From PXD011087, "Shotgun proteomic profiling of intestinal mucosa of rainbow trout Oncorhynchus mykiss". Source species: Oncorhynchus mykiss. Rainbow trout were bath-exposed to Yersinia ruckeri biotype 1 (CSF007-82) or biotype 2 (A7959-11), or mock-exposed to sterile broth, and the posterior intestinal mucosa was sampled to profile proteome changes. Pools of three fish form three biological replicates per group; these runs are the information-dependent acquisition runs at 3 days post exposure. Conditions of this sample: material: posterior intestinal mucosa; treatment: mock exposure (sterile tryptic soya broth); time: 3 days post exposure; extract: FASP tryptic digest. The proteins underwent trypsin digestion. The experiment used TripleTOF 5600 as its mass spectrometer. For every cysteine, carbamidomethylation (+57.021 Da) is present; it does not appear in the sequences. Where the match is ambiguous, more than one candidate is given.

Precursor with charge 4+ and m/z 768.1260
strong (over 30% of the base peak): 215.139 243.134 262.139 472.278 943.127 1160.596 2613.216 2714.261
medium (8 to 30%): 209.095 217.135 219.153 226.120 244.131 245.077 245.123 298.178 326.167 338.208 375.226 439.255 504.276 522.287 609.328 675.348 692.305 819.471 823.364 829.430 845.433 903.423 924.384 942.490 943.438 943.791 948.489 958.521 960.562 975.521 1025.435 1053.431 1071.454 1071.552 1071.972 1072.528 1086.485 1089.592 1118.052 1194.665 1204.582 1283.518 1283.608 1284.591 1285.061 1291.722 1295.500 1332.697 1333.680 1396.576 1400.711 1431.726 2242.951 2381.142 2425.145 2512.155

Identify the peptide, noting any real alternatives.
ELLTTMGDRFTDEEVDELFREAPIDK, probability 99%

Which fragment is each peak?
215.14 a(2) | 243.13 b(2) | 244.13 y(2)-18 | 245.08 int. DE | 262.14 y(2) | 338.21 b(3)-18 | 375.23 y(3) | 439.26 b(4)-18 | 472.28 y(4) | 609.33 y(10)^2 | 845.43 y(14)^2 | 943.13 y(24)^3 | 975.52 y(8) | 1332.70 y(11) | 1431.73 y(12) | 2381.14 y(20) | 2512.16 y(21) | 2613.22 y(22) | 2714.26 y(23)

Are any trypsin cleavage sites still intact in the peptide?
2, on the C-terminal side of R9 and R20.